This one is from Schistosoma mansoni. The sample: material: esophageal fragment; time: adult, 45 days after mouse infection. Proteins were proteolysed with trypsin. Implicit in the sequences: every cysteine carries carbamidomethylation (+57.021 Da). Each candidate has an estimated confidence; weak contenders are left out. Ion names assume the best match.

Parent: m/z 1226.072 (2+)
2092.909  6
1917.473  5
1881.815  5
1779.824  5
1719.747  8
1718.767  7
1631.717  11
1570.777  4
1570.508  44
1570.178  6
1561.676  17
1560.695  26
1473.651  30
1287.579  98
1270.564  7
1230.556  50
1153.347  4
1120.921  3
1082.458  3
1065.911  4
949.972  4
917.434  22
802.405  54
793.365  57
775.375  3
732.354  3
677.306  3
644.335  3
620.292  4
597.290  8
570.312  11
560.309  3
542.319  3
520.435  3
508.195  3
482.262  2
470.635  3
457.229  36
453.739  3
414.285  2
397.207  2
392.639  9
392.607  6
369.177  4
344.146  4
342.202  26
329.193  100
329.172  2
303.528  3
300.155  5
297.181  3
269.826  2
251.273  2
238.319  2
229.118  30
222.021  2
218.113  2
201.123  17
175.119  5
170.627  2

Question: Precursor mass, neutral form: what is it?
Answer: Taking the proton mass 1.00728 off the m/z and then multiplying by 2 gives 2450.129 Da.

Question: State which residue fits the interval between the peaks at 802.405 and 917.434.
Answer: That is a gap of 115.029, so it matches aspartate (D) (residue mass 115.027).

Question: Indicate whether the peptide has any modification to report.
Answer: No, none to report.

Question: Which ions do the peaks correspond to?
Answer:
175.119 → y1
329.193 → y3
644.335 → y6
802.405 → y8
917.434 → y9
1230.556 → y12
1287.579 → y13
1473.651 → y14
1560.695 → y15
1631.717 → y16
1718.767 → y17
1881.815 → y18
229.118 → b2
342.202 → b3
457.229 → b4
570.312 → b5
1270.564 → y13-NH3
2092.909 → y20-NH3
201.123 → a2
542.319 → a5
369.177 → internal VDGP

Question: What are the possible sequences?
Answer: DLIDIYSASWGPTDDGTTVDGPR
Conf.: confident
Lower-ranked matches: none found